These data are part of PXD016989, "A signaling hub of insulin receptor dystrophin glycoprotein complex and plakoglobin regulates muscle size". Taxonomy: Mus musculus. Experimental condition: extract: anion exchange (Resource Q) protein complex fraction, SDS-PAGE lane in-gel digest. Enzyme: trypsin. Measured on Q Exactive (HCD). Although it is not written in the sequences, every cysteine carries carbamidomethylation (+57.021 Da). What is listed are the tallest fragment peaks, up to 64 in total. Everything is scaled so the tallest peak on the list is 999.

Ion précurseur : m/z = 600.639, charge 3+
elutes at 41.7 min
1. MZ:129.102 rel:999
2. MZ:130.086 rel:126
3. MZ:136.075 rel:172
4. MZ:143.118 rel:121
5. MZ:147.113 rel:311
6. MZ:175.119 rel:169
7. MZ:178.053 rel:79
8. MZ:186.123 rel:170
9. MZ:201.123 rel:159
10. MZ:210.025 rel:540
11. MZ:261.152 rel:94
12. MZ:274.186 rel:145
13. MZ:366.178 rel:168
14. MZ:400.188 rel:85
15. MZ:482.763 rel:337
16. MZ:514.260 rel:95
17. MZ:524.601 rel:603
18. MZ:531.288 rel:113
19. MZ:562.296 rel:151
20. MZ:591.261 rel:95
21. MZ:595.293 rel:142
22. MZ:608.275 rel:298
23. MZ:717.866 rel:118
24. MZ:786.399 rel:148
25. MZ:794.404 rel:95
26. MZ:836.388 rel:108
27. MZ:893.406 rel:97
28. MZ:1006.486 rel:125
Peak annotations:
  147.113 y1
  261.152 y2
  794.404 y6
  482.763 y8²⁺
  717.866 y12²⁺
  786.399 y13²⁺
  524.601 y13³⁺
  562.296 y14³⁺
  366.178 b3
  608.275 b5
  836.388 b7
  893.406 b8
  1006.486 b9
  129.102 y1-H2O
  130.086 y1-NH3
  591.261 b5-NH3
  201.123 a2
  136.075 imm Y
Suggested sequence: DLHQNLDGLKQNYNK
P(correct): 99%
Could also be: n/a
Mods: none | Monoisotopic mass: 1798.8962 Da | Intensity explained: 72% | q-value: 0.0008 | Neutral mass: 1798.895 Da | Residues whose order the peaks leave open: Q4-N5, L6-D7, K10-Y13